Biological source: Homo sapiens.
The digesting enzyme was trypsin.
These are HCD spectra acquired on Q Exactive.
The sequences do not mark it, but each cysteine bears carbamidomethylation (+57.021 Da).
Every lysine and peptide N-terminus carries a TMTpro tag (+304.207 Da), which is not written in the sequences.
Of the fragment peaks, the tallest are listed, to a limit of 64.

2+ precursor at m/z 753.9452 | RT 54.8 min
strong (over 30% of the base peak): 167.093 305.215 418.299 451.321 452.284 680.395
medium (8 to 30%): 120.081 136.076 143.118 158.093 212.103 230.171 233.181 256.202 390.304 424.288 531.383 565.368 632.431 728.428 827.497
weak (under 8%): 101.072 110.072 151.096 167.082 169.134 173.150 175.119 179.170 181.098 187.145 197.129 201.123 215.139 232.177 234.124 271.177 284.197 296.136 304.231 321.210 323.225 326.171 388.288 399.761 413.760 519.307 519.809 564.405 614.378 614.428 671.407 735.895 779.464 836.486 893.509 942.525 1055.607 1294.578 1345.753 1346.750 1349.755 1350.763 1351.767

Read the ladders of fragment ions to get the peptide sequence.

The neutral mass is 1505.876 Da for the 2+ precursor at m/z 753.9452.

Start at 19.018 (water plus a proton) and follow the y series from the C-terminus:
y1 451.321: +432.303 = K(+304.21)
y2 614.378: +163.057 = Y
y3 671.407: +57.029 = G
y4 728.428: +57.021 = G
y5 827.497: +99.069 = V
y6 942.525: +115.028 = D
y7 1055.607: +113.082 = L/I
Difference between MH+ and the last y ion: 451.28 = F with the terminal +304.21

The b-ion series, read from the N-terminus, with a start of 1.007 (one proton):
b1 452.284: +451.277 = F with the terminal +304.21
b2 565.368: +113.084 = L/I
b3 680.395: +115.027 = D
b4 779.464: +99.069 = V
b5 836.486: +57.022 = G
b6 893.509: +57.023 = G
MH+ minus water minus the last b ion: 595.36 = a gap that could be K(+304.21) + Y

Assigned peptide FIDVGGYK, theoretical mass 1505.874 Da. The mass differences alone cannot distinguish L from I.

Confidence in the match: 99%
Marked peaks:
Imm-F: 120.081
Imm-Y: 136.076
intact tag: 305.215
a1: 424.288
y1: 451.321
b1: 452.284
y7-18^2+: 519.307
y7-18^2+ iso1: 519.809
b2: 565.368
y2: 614.378
y3: 671.407
b3: 680.395
y4: 728.428
b4: 779.464
y5: 827.497
b5: 836.486
b6: 893.509
y6: 942.525
y7: 1055.607